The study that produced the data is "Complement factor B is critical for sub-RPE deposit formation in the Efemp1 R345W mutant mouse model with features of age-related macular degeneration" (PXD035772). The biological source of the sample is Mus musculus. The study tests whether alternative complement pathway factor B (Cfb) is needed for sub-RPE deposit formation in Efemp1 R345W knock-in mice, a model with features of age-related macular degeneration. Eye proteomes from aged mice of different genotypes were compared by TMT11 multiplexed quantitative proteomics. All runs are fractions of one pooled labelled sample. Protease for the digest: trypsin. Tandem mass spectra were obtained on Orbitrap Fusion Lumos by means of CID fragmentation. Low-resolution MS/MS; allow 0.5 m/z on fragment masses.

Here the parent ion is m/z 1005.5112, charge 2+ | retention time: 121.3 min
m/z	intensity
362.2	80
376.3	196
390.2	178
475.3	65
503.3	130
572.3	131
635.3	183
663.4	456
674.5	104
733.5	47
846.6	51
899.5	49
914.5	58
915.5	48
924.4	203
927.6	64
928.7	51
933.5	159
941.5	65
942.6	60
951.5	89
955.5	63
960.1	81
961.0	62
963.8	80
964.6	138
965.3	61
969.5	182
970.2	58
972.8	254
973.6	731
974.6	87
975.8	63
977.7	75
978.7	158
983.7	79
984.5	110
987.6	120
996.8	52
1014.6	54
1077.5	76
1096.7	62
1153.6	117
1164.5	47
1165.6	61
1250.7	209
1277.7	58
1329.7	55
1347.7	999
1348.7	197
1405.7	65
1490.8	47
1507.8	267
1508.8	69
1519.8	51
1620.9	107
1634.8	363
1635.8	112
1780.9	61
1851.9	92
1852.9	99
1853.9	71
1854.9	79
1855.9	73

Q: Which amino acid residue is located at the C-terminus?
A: Lysine, written K.

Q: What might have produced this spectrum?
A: [+229.1629]-C[+57.0215]IC[+57.0215]PPGYSLQNDK[+229.1629] (0.99)

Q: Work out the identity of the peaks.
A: {"376.3": "y1", "733.5": "y4", "846.6": "y5", "933.5": "y6", "1096.7": "y7", "1153.6": "y8", "1250.7": "y9", "1347.7": "y10", "674.5": "y10++", "1507.8": "y11", "1620.9": "y12", "390.2": "b1", "503.3": "b2", "663.4": "b3", "914.5": "b6", "1077.5": "b7", "1164.5": "b8", "1277.7": "b9", "1405.7": "b10", "1519.8": "b11", "1634.8": "b12", "1329.7": "y10-H2O", "1490.8": "y11-NH3", "362.2": "a1", "475.3": "a2", "635.3": "a3", "1348.7": "y10 M+1", "1508.8": "y11 M+1", "1635.8": "b12 M+1"}

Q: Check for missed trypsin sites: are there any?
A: No.

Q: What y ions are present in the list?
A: y1, y4, y5, y6, y7, y8, y9, y10, y11 and y12.

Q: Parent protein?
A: Fibrillin-1 (Fbn1, Q61554), residues 2000 to 2012.